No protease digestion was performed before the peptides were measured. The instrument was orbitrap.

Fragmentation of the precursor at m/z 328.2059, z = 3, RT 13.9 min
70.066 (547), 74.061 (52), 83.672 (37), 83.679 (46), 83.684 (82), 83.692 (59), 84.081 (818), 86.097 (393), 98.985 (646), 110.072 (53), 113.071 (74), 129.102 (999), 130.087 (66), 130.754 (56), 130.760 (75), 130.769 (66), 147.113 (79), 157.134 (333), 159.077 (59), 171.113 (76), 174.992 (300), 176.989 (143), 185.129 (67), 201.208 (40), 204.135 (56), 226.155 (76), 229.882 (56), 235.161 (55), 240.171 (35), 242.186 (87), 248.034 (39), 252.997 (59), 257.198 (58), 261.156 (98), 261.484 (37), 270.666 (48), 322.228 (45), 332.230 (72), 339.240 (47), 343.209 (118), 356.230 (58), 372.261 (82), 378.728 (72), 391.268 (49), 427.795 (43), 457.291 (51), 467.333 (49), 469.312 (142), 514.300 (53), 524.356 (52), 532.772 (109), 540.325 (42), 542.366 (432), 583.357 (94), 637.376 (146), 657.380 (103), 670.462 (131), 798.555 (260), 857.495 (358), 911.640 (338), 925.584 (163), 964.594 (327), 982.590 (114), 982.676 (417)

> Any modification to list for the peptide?
No, none.

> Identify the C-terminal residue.
K, that is, lysine.

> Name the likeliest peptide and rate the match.
GTLKNPPKK
Probability: 0.99

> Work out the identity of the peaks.
147.113 = y1, 74.061 = y1 2+, 372.261 = y3, 469.312 = y4, 235.161 = y4 2+, 583.357 = y5, 356.230 = y6 2+, 925.584 = y8, 159.077 = b2, 514.300 = b5, 129.102 = y1-H2O, 130.087 = y1-NH3, 257.198 = y2-H2O, 70.066 = immonium P, 84.081 = immonium K-NH3, 86.097 = immonium L/I
Likely interfering peptide: ALKKPIKGK, charge 3, m/z 328.23; its peaks: 185.129 = b2, 204.135 = y2, 332.230 = y3, 542.366 = y5, 670.462 = y6, 798.555 = y7, 911.640 = y8